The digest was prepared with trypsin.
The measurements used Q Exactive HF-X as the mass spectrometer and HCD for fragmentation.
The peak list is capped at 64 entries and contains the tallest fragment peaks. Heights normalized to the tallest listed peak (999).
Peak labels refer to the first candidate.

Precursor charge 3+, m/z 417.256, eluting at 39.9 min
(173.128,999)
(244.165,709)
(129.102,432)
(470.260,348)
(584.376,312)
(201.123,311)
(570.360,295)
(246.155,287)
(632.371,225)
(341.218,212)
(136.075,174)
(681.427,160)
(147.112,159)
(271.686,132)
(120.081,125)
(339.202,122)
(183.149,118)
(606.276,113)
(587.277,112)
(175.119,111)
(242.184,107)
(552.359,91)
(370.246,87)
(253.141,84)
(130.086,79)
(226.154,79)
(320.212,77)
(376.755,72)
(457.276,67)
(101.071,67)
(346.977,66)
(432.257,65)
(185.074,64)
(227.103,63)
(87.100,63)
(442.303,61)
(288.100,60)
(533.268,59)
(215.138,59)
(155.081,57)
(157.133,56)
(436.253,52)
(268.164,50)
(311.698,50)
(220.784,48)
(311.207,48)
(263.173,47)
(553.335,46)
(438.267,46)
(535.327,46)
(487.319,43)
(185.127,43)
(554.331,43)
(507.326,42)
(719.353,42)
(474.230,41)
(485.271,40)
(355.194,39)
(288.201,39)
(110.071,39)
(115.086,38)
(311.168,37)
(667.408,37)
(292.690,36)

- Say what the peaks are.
  147.112 → y1
244.165 → y2
470.260 → y4
201.123 → b2
442.303 → b4
570.360 → b5
667.408 → b6
129.102 → y1-H2O
130.086 → y1-NH3
226.154 → y2-H2O
355.194 → y3-H2O
553.335 → b5-NH3
173.128 → a2
227.103 → int PE
339.202 → int QPI
436.253 → int QPIP
101.071 → Q immonium

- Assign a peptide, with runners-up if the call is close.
  SLLKQPIPEPK (99%)
Probable second peptide in the scan: LKQSLPPGLAVK [z=3] - b2 242.184, b3 370.246, b4 457.276, y5 487.319, y6 584.376, y7 681.427